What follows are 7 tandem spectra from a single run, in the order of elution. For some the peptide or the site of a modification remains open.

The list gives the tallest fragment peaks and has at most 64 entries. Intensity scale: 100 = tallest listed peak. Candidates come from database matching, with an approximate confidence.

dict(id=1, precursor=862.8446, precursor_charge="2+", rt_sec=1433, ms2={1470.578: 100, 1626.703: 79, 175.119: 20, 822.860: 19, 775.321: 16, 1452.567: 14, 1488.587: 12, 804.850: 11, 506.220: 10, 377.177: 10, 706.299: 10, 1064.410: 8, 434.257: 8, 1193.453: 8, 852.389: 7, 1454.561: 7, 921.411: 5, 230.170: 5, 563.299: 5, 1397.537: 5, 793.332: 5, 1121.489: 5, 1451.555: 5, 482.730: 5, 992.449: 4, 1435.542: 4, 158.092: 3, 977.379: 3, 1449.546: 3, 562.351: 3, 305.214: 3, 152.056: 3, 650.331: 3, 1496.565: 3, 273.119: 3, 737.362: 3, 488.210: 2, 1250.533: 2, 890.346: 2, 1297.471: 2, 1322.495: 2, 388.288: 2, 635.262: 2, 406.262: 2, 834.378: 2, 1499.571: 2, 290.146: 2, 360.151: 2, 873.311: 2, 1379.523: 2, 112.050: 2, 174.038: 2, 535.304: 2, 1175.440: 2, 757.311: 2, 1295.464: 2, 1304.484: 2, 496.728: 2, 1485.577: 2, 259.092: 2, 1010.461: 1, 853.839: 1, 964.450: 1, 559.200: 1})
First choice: (tmtpro)-EESSDS(ph)AEESDR - almost certain
Molecular formula: C57[13C]7H103N16[15N]2O35P; Bonds covered: 11 of 11; Measured neutral mass: 1723.675 Da; Order not fixed by the main ion series: none
Annotation: 158.092 -> y1-NH3+; 175.119 -> y1+; 273.119 -> y2-NH3+; 290.146 -> y2+; 305.214 -> tag ion; 360.151 -> y3-NH3+; 377.177 -> y3+; 406.262 -> a1+; 434.257 -> b1+; 488.210 -> y4-H2O+; 506.220 -> y4+; 535.304 -> a2+; 563.299 -> b2+; 635.262 -> y5+; 650.331 -> b3+; 706.299 -> y6+; 737.362 -> b4+; 775.321 -> y7-H3PO4+; 834.378 -> b5-H2O+; 852.389 -> b5+; 853.839 -> p-H2O++; 890.346 -> y8-H3PO4+; 921.411 -> b6-H3PO4+; 977.379 -> y9-H3PO4+; 992.449 -> b7-H3PO4+; 1064.410 -> y10-H3PO4+; 1121.489 -> b8-H3PO4+; 1193.453 -> y11-H3PO4+; 1250.533 -> b9-H3PO4+; 1435.542 -> b10+

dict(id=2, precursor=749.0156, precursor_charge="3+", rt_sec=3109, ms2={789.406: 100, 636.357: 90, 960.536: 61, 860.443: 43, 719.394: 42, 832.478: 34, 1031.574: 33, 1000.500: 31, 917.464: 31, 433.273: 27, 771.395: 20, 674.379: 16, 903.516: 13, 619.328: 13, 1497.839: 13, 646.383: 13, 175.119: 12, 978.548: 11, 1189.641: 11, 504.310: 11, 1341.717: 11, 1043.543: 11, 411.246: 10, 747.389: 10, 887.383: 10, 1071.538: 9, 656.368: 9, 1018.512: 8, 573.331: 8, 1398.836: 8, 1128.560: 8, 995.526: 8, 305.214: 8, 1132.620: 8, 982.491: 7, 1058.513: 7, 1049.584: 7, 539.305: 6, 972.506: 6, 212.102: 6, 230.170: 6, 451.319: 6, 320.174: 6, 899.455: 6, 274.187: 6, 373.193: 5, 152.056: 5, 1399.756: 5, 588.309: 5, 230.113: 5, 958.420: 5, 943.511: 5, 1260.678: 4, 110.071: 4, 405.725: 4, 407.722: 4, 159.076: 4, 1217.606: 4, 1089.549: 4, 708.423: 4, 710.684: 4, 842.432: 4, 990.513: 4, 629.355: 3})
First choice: (tmtpro)-QAS(ph)TDAGTAGALT(ph)PQHVR - more likely than not; or (tmtpro)-QAST(ph)DAGTAGALT(ph)PQHVR - less likely
Localization is not certain.
Measured neutral mass: 2244.025 Da
Annotation, assuming the first: 110.071 -> H immonium; 159.076 -> int GT; 175.119 -> y1+; 212.102 -> int AGT-H2O; 230.113 -> int AGT; 274.187 -> y2+; 305.214 -> tag ion; 411.246 -> y3+; 433.273 -> b1+; 504.310 -> b2+; 539.305 -> y4+; 573.331 -> b3-H3PO4+; 619.328 -> y5-NH3+; 636.357 -> y5+; 674.379 -> b4-H3PO4+; 719.394 -> y6-H3PO4+; 789.406 -> b5-H3PO4+; 832.478 -> y7-H3PO4+; 860.443 -> b6-H3PO4+; 887.383 -> b5+; 903.516 -> y8-H3PO4+; 917.464 -> b7-H3PO4+; 958.420 -> b6+; 960.536 -> y9-H3PO4+; 1018.512 -> b8-H3PO4+; 1031.574 -> y10-H3PO4+; 1058.513 -> y9+; 1089.549 -> b9-H3PO4+; 1132.620 -> y11-H3PO4+; 1189.641 -> y12-H3PO4+; 1217.606 -> b11-H3PO4+; 1260.678 -> y13-H3PO4+

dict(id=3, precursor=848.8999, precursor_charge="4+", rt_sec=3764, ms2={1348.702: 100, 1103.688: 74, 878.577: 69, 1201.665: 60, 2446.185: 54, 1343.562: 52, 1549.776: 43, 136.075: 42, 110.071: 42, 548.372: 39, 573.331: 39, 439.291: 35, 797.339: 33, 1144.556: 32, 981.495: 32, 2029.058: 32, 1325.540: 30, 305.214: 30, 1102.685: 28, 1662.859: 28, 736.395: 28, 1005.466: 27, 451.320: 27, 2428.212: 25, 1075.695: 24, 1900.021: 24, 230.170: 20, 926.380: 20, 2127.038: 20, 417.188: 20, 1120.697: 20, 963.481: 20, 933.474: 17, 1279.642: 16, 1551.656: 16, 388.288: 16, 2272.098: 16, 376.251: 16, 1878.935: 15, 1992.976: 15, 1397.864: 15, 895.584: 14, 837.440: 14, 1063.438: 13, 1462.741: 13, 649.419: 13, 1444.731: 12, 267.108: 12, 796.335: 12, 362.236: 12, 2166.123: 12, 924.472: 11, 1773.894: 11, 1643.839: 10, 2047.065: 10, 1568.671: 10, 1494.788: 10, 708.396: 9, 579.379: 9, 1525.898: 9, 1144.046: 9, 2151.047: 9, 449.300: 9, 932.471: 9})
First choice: (tmtpro)-GPNYTSGYGTNSELSNPS(ph)ETESERK(tmtpro) - about even; or (tmtpro)-GPNYTSGYGTNSELSNPSETES(ph)ERK(tmtpro) - less likely; or (tmtpro)-GPNYTSGYGTNSELSNPSET(ph)ESERK(tmtpro) - less likely
Localization is not certain.
Measured neutral mass: 3391.570 Da
Annotation, assuming the first: 136.075 -> Y immonium; 305.214 -> tag ion; 362.236 -> b1+; 451.320 -> y1+; 573.331 -> b3+; 708.396 -> a4+; 736.395 -> b4+; 837.440 -> b5+; 924.472 -> b6+; 963.481 -> b7-H2O+; 981.495 -> b7+; 1144.556 -> b8+; 1348.702 -> y9-H3PO4+; 1462.741 -> y10-H3PO4+; 1549.776 -> y11-H3PO4+; 1662.859 -> y12-H3PO4+; 1878.935 -> y14-H3PO4+; 1992.976 -> y15-H3PO4+; 2151.047 -> y17-H3PO4+

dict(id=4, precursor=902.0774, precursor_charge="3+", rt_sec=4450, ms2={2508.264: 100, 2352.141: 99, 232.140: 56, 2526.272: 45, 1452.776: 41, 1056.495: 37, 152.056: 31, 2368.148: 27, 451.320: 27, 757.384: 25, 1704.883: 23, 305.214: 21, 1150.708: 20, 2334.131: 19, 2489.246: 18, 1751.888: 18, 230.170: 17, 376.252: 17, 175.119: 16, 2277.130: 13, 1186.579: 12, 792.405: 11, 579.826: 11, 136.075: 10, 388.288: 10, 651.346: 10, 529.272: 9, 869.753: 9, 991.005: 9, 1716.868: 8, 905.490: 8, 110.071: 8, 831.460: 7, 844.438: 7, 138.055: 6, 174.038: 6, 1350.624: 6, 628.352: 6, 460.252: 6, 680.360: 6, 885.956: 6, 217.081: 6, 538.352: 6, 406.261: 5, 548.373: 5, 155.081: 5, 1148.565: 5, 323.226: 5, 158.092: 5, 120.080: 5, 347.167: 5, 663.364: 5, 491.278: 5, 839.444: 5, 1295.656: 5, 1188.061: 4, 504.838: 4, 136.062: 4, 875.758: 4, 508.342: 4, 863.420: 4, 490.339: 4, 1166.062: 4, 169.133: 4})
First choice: (tmtpro)-TEQELPRPQS(ph)PSDLDS(ph)LDGR - almost certain
Molecular formula: C100[13C]7H177N29[15N]2O46P2; Bonds covered: 10 of 19; Measured neutral mass: 2703.210 Da; Order not fixed by the main ion series: E2-Q3, P6-R7, Q9-S16
Annotation: 158.092 -> y1-NH3+; 175.119 -> y1+; 232.140 -> y2+; 305.214 -> tag ion; 347.167 -> y3+; 406.261 -> b1+; 460.252 -> y4+; 529.272 -> y5-H3PO4+; 579.826 -> b7++; 628.352 -> b8++; 663.364 -> b3+; 757.384 -> y7-H3PO4+; 792.405 -> b4+; 905.490 -> b5+; 1056.495 -> y10-H3PO4+; 1188.061 -> b18-H3PO4++; 1452.776 -> b10-H3PO4+; 1751.888 -> b13-H3PO4+

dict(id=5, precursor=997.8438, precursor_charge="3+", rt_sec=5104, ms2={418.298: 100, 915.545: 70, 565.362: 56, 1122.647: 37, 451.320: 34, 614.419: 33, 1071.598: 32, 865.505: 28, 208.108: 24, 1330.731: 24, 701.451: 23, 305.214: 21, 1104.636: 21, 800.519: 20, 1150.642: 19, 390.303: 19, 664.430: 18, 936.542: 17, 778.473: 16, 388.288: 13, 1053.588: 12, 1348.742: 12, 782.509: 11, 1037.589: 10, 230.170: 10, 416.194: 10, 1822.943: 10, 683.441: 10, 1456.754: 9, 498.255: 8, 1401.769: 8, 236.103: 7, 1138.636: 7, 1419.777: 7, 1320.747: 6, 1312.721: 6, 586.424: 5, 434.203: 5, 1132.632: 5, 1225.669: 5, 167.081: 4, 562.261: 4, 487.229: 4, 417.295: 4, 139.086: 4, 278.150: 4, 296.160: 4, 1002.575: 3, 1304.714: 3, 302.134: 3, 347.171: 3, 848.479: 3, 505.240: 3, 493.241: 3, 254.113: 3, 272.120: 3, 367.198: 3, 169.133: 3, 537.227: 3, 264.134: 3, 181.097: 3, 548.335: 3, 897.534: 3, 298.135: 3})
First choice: (tmtpro)-LPVSVDSS(ph)PPTAGSSSTTASNVNK(tmtpro) - almost certain
Molecular formula: C111[13C]14H210N29[15N]4O48P; Bonds covered: 17 of 23; Measured neutral mass: 2990.510 Da; Order not fixed by the main ion series: P2-V3, P9-A12, G13-S15
Annotation: 278.150 -> int PPT-H2O; 296.160 -> int PPT; 302.134 -> int SVD; 305.214 -> tag ion; 367.198 -> int PPTA; 390.303 -> a1+; 418.298 -> b1+; 451.320 -> y1+; 498.255 -> int PVSVD; 548.335 -> y2-NH3+; 565.362 -> y2+; 586.424 -> a3+; 614.419 -> b3+; 664.430 -> y3+; 683.441 -> b4-H2O+; 701.451 -> b4+; 778.473 -> y4+; 782.509 -> b5-H2O+; 800.519 -> b5+; 848.479 -> y5-NH3+; 865.505 -> y5+; 897.534 -> b6-H2O+; 915.545 -> b6+; 936.542 -> y6+; 1002.575 -> b7+; 1037.589 -> y7+; 1071.598 -> b8-H3PO4+; 1138.636 -> y8+; 1225.669 -> y9+; 1456.754 -> y12+; 1822.943 -> y16+

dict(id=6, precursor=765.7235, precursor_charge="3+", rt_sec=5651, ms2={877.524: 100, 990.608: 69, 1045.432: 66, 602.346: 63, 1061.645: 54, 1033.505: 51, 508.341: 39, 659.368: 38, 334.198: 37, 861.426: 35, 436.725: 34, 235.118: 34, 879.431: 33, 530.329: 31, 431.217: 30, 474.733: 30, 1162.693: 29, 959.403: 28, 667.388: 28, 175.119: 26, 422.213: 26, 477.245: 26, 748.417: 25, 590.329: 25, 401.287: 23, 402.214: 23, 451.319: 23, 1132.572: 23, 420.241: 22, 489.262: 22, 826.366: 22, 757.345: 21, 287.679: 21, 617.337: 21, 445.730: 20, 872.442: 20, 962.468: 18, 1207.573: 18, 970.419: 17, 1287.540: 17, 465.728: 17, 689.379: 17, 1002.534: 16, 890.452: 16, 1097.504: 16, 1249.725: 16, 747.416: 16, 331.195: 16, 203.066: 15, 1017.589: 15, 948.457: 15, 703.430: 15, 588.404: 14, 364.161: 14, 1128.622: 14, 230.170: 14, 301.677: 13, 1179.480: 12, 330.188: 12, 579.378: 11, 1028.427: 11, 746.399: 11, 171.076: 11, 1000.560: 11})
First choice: (tmtpro)-DS(ph)LGSDSSTAIIPHELIR - almost certain
Molecular formula: C89[13C]7H161N24[15N]2O36P; Bonds covered: 12 of 17; Measured neutral mass: 2294.149 Da; Order not fixed by the main ion series: S2-G4, S5-D6, I12-P13
Annotation: 175.119 -> y1+; 203.066 -> int SD; 235.118 -> int PH; 334.198 -> y5++; 364.161 -> int PHE; 401.287 -> y3+; 420.241 -> b1+; 477.245 -> int IPHE; 489.262 -> b2-H3PO4+; 530.329 -> y4+; 590.329 -> int PHELI; 602.346 -> b3-H3PO4+; 659.368 -> b4-H3PO4+; 667.388 -> y5+; 746.399 -> b5-H3PO4+; 747.416 -> y6-NH3+; 757.345 -> b4+; 826.366 -> b5-H2O+; 861.426 -> b6-H3PO4+; 877.524 -> y7+; 948.457 -> b7-H3PO4+; 959.403 -> b6+; 990.608 -> y8+; 1028.427 -> b7-H2O+; 1061.645 -> y9+; 1162.693 -> y10+; 1207.573 -> b10-H3PO4+; 1249.725 -> y11+; 1287.540 -> b10-H2O+

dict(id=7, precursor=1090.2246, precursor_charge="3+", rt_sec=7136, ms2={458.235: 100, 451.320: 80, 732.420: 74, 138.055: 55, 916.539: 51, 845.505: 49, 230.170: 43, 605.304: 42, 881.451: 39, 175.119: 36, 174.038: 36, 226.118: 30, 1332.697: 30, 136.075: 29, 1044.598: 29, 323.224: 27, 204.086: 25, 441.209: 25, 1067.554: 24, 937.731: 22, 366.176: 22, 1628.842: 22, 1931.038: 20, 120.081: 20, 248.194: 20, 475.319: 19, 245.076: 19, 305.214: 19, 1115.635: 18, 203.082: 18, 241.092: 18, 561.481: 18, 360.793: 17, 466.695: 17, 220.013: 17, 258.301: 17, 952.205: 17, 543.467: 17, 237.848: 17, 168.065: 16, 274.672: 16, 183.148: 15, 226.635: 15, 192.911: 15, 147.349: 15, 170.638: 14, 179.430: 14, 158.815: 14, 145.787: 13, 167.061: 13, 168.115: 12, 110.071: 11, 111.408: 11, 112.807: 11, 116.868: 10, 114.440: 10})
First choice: (tmtpro)-GLQELAQSSGGPLPQAS(ph)PVSVYLFPGER - highly likely
Molecular formula: C137[13C]7H228N35[15N]2O47P; Bonds covered: 11 of 27; Measured neutral mass: 3267.652 Da; Order not fixed by the main ion series: G1-L2, Q3-E4, S8-G11, P12-V19, S20-V21, Y22-L23, P25-E27
Annotation: 120.081 -> F immonium; 136.075 -> Y immonium; 175.119 -> y1+; 226.118 -> int PQ; 305.214 -> tag ion; 441.209 -> y4-NH3+; 458.235 -> y4+; 475.319 -> b2+; 605.304 -> y5+; 732.420 -> b4+; 845.505 -> b5+; 881.451 -> y7+; 916.539 -> b6+; 1044.598 -> b7+; 1067.554 -> y9+; 1332.697 -> b11+; 1628.842 -> y15-H3PO4+

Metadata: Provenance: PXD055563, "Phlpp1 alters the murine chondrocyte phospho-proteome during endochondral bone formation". The origin of the sample is Mus musculus. Sample conditions: material: chondrocytes; extract: phosphopeptide enriched (Fe-NTA); fraction: 03. Digestion of the proteins employed trypsin. For these measurements the instrument was Orbitrap Fusion Lumos.